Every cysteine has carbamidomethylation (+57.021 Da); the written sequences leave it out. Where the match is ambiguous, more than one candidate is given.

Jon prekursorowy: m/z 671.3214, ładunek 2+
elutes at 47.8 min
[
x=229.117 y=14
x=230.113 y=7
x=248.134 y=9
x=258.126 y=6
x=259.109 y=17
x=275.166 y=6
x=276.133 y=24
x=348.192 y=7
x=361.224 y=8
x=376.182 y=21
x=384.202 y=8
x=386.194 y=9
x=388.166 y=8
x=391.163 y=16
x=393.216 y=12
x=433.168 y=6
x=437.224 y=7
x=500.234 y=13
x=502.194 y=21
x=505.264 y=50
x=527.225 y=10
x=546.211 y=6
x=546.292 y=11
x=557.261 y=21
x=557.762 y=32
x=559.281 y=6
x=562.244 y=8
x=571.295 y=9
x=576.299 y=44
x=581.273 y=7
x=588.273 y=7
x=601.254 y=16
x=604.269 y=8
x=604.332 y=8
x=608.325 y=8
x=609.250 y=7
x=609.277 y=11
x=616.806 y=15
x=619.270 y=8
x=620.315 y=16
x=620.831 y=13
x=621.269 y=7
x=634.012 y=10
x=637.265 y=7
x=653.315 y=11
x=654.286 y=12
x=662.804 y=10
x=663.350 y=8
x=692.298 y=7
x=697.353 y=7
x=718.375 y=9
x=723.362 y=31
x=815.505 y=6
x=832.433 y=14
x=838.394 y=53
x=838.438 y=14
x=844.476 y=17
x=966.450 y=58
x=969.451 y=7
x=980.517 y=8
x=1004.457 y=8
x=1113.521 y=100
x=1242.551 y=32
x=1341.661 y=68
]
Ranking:
1. VEFQDFATEQK 99%
Modifications: none | Mass error: +2.5 ppm | Explained intensity: 50% | Cleavages seen: 8 of 10 | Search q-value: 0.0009 | Protein match: Large ribosomal subunit protein uL3 (rplC, A5FMY1) | Protein positions: 80-90 | Protein's organism: Flavobacterium johnsoniae | Residues the ladder does not order: T8-E9, Q10-K11
Interpreted peaks: y9 at 1113.521, y8 at 966.450, y7 at 838.394, y4 at 505.264, y5 at 576.299, y10 at 1242.551, y6 at 723.362, int. FQ at 276.133, b3 at 376.182, y9 2+ at 557.261, int. FQD at 391.163, b5-H2O at 601.254, b2 at 229.117, parent-NH3 2+ at 662.804, b5 at 619.270, a3 at 348.192, y5-NH3 at 559.281, y2 at 275.166

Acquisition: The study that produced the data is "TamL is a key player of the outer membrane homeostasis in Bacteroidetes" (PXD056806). The specimen is from Flavobacterium johnsoniae. Digestion of the proteins employed trypsin. Spectra from timsTOF Pro.